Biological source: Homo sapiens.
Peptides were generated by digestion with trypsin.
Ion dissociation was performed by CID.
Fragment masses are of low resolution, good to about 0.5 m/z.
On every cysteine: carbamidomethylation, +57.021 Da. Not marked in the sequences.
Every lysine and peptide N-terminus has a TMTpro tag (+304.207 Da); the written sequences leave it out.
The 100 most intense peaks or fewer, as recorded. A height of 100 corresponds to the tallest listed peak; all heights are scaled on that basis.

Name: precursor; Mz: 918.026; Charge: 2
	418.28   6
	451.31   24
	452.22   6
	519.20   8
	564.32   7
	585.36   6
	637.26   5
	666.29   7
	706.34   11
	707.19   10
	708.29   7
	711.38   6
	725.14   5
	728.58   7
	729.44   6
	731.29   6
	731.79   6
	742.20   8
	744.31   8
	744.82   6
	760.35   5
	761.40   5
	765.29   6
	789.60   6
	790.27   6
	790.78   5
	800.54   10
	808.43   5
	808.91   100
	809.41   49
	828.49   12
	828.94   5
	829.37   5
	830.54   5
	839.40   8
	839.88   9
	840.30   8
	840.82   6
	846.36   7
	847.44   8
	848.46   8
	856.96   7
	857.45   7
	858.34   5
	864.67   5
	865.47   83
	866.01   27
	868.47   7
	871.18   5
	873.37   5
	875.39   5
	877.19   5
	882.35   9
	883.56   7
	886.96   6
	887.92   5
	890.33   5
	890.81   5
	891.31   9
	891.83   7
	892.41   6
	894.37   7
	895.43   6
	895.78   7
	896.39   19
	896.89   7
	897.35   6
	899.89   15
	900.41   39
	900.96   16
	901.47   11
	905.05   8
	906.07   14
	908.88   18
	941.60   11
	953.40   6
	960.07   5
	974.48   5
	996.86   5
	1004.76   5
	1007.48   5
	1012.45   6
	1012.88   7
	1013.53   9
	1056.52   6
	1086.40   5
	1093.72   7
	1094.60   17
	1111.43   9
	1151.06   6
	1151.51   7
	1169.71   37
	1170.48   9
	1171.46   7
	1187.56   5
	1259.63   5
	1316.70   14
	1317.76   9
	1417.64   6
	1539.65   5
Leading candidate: LTPLVLEVFGNEIS
Probability correct: 90%
Modified residues: only the fixed ones; Protein: Vitamin D3 receptor (VDR, P11473); Residues: 414-427; Organism: Homo sapiens; Observed mass: 1834.037 Da
Interpreted peaks: 418.28 b1, 519.20 y5, 666.29 y6, 711.38 b4-H2O, 765.29 y7, 800.54 a5, 828.49 b5, 894.37 y8, 908.88 precursor-H2O^2, 941.60 b6, 1007.48 y9, 1169.71 b8, 1316.70 y12, 1317.76 y12 13C, 1417.64 y13